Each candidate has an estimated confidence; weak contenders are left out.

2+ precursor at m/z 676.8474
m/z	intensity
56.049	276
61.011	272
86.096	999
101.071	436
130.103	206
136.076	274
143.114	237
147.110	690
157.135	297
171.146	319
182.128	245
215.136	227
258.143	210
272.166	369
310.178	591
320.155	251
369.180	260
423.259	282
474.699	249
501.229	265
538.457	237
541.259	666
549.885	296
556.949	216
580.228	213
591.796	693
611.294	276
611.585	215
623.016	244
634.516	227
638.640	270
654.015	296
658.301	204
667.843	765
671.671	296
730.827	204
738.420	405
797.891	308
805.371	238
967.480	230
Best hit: IGTNDNPFALYK 0.99
PTMs: none | Chemical formula: C62H93N15O19 | Theoretical neutral mass: 1351.6772 Da | Explained intensity: 50% | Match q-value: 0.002
Peak annotations:
immonium L/I	86.096
precursor-H2O++	667.843
y10++	591.796
y1+	147.110
y9++	541.259
y2+	310.178
y6+	738.420
b3+	272.166
y3+	423.259
y11-H2O++	611.294
immonium Y	136.076
b5+	501.229
b4-NH3+	369.180
y8+	967.480

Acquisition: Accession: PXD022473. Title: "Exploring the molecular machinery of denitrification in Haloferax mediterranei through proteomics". The biological source of the sample is Haloferax mediterranei ATCC 33500. Conditions of this sample: strain: R-4 (ATCC 33500); material: membrane fraction (detergent micelles); genotype: wild type; treatment: anaerobic with 50 mM nitrate (denitrifying); time: 6 days anaerobic incubation; medium: 20% salt water with 0.5% yeast extract; extract: Triton X-100 solubilised membrane proteins; method: reversed-phase peptide LC, positive ESI QTOF, Auto MS/MS. Protease used: trypsin. Fragment ions were generated by CID.